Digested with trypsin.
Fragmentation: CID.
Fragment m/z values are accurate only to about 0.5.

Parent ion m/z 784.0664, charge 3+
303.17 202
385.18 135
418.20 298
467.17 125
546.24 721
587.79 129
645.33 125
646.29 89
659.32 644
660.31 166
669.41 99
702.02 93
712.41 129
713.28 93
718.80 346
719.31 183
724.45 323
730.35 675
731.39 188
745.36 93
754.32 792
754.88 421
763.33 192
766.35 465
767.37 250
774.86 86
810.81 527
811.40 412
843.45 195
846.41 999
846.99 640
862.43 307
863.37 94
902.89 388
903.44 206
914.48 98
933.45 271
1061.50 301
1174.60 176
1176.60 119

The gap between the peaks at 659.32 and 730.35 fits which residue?
The residue matching the gap of 71.03 is alanine (A), residue mass 71.04.

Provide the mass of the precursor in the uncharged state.
2349.177 Da. Working: subtract the proton mass 1.00728 from the m/z, then multiply by 3.

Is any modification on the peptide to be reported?
The answer is yes: a TMTpro tag on the N-terminus and oxidation on M10.

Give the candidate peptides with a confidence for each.
(tmtpro)-DVDEVAQLDM(ox)ALALQDQR - near certain

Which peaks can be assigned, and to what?
846.41  b13^2
754.32  b11^2
546.24  y4
730.35  y6
659.32  y5
810.81  b12^2
902.89  b14^2
718.80  b10^2
862.43  b5
1061.50  y9 or b7
418.20  y3
933.45  b6
303.17  y2
843.45  y7
763.33  b4
731.39  y6 13C
1174.60  b8
660.31  y5 13C
712.41  y6-H2O
587.79  b8^2
645.33  y11^2 or b9^2
1176.60  y10
914.48  y8
863.37  b5 13C